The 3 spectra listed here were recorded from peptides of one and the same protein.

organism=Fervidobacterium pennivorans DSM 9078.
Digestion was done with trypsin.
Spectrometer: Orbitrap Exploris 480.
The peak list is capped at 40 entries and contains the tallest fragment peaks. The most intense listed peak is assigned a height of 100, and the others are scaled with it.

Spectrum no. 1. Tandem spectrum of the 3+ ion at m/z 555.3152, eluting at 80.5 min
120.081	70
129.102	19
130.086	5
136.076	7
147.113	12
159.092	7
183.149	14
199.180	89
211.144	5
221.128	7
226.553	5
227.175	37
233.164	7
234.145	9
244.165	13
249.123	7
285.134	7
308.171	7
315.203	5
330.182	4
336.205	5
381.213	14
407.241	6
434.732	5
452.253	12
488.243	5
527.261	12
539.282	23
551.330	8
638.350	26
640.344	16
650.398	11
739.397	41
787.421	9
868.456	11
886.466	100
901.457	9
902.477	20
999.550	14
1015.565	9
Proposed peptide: HFIELFNIVVHAPK
Certainty: near certain
Other candidates: none close
Explained peaks:
* 147.113 = y1
* 244.165 = y2
* 315.203 = y3
* 551.330 = y5
* 650.398 = y6
* 285.134 = b2
* 527.261 = b4
* 640.344 = b5
* 787.421 = b6
* 901.457 = b7
* 129.102 = y1-H2O
* 130.086 = y1-NH3
* 308.171 = internal VHA
* 336.205 = internal VVH
* 407.241 = internal VVHA
* 120.081 = immonium F

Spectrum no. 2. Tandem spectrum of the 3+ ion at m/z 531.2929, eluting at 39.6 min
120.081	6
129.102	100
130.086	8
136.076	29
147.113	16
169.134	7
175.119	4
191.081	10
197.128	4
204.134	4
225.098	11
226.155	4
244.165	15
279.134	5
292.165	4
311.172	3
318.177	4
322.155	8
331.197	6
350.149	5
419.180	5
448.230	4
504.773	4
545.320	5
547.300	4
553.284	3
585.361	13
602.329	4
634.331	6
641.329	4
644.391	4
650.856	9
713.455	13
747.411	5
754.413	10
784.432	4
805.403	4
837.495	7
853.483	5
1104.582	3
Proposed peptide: YKPVNHVLFYSPK
Certainty: near certain
Other candidates: none close
Explained peaks:
* 147.113 = y1
* 244.165 = y2
* 331.197 = y3
* 641.329 = y5
* 754.413 = y6
* 853.483 = y7
* 1104.582 = y9
* 650.856 = y11++
* 292.165 = b2
* 602.329 = b5
* 129.102 = y1-H2O
* 130.086 = y1-NH3
* 226.155 = y2-H2O
* 311.172 = internal PVN
* 448.230 = internal PVNH
* 547.300 = internal PVNHV
* 120.081 = immonium F
* 136.076 = immonium Y

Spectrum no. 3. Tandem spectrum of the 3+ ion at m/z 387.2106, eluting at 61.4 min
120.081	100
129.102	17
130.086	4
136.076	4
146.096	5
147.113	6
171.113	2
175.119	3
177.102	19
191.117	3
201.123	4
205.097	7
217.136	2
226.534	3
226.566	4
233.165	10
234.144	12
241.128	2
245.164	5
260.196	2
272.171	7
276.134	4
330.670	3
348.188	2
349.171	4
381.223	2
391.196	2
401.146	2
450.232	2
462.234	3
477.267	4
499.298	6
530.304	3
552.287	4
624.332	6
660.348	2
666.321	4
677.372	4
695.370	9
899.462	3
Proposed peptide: FLGFAFKDSK
Certainty: near certain
Other candidates: none close
Explained peaks:
* 147.113 = y1
* 234.144 = y2
* 349.171 = y3
* 477.267 = y4
* 624.332 = y5
* 695.370 = y6
* 348.188 = y6++
* 899.462 = y8
* 450.232 = y8++
* 129.102 = y1-H2O
* 130.086 = y1-NH3
* 233.165 = a2
* 171.113 = internal LG
* 177.102 = internal GF-CO
* 205.097 = internal GF
* 276.134 = internal GFA
* 391.196 = internal FKD
* 462.234 = internal AFKD
* 120.081 = immonium F

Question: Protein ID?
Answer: DNA polymerase III, delta subunit (Ferpe_0235, H9UA41).

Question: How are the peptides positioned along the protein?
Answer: HFIELFNIVVHAPK (224-237), FLGFAFKDSK (263-272), YKPVNHVLFYSPK (273-285).

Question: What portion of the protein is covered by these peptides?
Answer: They account for 37 of the protein's 338 residues (11%).